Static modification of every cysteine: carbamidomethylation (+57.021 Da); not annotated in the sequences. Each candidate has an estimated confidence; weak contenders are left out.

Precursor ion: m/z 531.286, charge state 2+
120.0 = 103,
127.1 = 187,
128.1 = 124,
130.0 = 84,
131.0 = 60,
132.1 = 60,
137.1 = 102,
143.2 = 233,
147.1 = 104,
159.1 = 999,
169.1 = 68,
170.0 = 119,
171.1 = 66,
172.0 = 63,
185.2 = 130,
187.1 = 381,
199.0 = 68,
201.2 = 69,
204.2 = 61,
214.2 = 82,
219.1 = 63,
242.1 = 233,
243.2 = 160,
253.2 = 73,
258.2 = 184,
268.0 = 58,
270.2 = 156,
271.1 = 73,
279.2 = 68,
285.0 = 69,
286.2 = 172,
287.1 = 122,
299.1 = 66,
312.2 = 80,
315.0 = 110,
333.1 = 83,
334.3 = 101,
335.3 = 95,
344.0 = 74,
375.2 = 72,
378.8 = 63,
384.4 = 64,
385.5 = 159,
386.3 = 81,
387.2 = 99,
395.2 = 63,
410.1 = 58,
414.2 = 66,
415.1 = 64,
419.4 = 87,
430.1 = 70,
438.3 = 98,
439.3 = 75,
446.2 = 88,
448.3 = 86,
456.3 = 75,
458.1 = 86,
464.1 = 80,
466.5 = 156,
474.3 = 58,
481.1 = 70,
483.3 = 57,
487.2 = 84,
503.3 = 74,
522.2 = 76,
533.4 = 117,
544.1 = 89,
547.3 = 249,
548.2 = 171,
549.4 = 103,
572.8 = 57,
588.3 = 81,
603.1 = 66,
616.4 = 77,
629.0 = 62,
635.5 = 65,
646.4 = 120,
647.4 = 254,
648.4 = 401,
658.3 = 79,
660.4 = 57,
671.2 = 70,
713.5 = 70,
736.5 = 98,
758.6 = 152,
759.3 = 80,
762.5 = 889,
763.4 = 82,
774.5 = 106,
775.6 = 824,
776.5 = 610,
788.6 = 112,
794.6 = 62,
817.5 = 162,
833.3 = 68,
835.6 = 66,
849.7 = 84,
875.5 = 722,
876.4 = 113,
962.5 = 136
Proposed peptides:
1) WVCEK(+8)R(+10)R(+10) | 80%
2) SVLGGDCLLK | 5%
The fragments do not clearly separate these candidates.
Observed mass: 1060.557 Da
Fragment assignments for the first candidate:
| m/z | ion |
|---|---|
| 185.2 | y1 |
| 487.2 | y3 |
| 616.4 | y4 |
| 776.5 | y5 |
| 875.5 | y6 |
| 438.3 | y6(2+) |
| 286.2 | b2 |
| 446.2 | b3 |
| 334.3 | y2-NH3 |
| 258.2 | a2 |
| 876.4 | y6 iso1 |

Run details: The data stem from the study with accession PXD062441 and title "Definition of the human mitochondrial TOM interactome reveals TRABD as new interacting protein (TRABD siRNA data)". Organism of origin: Homo sapiens. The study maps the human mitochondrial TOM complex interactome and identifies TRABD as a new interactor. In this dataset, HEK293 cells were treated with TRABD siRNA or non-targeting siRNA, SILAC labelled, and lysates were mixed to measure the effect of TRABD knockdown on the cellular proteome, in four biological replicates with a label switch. Sample details: strain: HEK293 Flp-In T-REx; material: whole cell lysate; medium: SILAC DMEM high glucose with 10% dialyzed FBS; time: 72 h after siRNA transfection; silac mix: TRABD siRNA versus non-targeting siRNA. Protein digestion was performed with trypsin. Which instrument and fragmentation? Orbitrap Ascend and HCD. Fragment masses are of low resolution, good to about 0.5 m/z.